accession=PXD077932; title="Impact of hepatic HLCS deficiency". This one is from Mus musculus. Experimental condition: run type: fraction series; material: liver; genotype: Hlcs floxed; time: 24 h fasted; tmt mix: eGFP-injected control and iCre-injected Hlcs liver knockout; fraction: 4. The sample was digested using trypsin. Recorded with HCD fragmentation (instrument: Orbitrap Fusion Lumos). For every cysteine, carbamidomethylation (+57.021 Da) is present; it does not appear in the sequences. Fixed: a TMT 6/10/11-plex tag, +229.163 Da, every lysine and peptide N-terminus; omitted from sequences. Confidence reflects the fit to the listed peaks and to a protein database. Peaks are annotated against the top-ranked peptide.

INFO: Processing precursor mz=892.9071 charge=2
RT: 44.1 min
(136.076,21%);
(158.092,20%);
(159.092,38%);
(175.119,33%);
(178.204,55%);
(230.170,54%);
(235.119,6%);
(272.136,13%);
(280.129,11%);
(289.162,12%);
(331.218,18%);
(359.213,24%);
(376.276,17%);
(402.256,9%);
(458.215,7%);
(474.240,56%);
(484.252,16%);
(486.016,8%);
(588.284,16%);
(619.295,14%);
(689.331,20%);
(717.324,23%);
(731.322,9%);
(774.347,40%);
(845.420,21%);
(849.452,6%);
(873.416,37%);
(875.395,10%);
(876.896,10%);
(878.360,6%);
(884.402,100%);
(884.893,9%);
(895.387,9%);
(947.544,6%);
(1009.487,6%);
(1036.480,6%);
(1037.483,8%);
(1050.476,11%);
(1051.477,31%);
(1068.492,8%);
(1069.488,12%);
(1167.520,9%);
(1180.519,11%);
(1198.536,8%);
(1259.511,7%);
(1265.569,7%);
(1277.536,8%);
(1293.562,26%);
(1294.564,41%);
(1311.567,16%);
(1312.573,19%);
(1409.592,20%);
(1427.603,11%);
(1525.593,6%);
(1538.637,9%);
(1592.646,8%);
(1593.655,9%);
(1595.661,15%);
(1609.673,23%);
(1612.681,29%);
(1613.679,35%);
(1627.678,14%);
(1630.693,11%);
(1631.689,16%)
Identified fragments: no ion series assigned
Likeliest peptide: none found